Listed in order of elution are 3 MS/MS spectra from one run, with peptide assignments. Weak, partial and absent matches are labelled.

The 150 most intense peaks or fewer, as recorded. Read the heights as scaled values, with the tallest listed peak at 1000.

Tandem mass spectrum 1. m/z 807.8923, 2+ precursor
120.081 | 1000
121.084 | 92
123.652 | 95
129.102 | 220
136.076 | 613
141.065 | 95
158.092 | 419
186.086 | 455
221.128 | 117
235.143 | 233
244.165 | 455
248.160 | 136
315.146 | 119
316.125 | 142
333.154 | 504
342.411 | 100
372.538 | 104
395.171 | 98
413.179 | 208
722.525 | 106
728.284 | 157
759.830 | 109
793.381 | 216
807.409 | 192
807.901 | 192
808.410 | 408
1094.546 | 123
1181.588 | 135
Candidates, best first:
* NAFTSTTVTGNNYPK 0.90
Chemical formula: C70H107N19O25; Cleavages seen: 5 of 14; Residues whose order the peaks leave open: N1-A2, T4-S5, T6-V8, T9-Y13, P14-K15
Peak annotations: 120.081 = imm(F); 121.084 = imm(F) isotope; 129.102 = y1-H2O; 136.076 = imm(Y); 158.092 = a2; 186.086 = b2; 244.165 = y2; 315.146 = b3-H2O; 316.125 = b3-NH3; 333.154 = b3; 793.381 = y7; 1094.546 = y10

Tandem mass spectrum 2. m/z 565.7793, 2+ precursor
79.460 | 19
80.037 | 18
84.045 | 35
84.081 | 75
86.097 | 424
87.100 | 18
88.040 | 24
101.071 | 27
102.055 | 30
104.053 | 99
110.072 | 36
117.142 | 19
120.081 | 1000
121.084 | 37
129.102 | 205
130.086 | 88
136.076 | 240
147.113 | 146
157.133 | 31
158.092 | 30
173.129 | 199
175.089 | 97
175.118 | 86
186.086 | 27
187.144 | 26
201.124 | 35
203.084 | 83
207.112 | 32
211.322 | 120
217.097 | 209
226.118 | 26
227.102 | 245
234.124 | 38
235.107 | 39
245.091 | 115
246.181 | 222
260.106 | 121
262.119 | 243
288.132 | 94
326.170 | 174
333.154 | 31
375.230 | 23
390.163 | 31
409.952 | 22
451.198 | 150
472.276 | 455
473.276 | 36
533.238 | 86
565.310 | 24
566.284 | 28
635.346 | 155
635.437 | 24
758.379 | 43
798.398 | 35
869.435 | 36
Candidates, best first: no reliable match

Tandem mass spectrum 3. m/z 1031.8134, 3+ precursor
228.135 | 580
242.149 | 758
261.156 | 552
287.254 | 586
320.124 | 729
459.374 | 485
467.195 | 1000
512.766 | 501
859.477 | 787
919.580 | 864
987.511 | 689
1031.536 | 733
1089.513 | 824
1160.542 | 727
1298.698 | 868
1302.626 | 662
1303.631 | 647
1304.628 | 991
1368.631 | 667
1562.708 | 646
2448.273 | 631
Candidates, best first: none found

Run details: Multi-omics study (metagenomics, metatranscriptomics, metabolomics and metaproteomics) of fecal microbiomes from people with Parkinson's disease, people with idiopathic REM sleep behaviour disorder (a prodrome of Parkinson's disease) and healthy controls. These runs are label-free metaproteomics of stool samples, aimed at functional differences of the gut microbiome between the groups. The digesting enzyme was trypsin. Spectra from Q Exactive HF.